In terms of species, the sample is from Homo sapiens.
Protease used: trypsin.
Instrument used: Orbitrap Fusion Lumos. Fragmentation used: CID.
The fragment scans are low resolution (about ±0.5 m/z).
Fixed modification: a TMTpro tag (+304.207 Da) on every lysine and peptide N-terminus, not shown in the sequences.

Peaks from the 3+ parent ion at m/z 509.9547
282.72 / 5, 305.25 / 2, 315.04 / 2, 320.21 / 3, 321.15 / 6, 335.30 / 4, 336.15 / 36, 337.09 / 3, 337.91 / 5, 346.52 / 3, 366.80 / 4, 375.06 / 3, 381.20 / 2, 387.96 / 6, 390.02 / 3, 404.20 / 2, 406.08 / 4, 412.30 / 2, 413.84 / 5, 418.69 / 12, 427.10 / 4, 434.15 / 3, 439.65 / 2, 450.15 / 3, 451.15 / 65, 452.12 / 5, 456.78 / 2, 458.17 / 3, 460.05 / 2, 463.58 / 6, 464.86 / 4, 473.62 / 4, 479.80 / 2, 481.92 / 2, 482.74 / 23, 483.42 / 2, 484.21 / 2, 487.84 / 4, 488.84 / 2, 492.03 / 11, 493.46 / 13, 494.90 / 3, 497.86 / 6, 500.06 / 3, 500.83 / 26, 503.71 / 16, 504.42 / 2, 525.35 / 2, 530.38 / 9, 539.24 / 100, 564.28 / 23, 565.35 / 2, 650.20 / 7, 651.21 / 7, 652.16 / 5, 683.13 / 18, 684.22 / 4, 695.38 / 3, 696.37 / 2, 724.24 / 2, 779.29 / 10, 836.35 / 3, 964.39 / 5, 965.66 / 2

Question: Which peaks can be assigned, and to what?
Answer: [(451.15, "y1 +K"), (564.28, "y2 +L"), (439.65, "y5(2+) +EGQ"), (650.20, "b3 +ESE"), (779.29, "b4 +E"), (836.35, "b5 +G"), (418.69, "b5(2+)"), (964.39, "b6 +Q"), (482.74, "b6(2+)"), (539.24, "b7(2+) +L"), (530.38, "b7-H2O(2+)"), (452.12, "y1 iso1"), (565.35, "y2 iso1")]

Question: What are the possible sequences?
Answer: ESEEGQLK (99%)

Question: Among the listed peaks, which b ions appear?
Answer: b3, b4, b5, b6 and b7.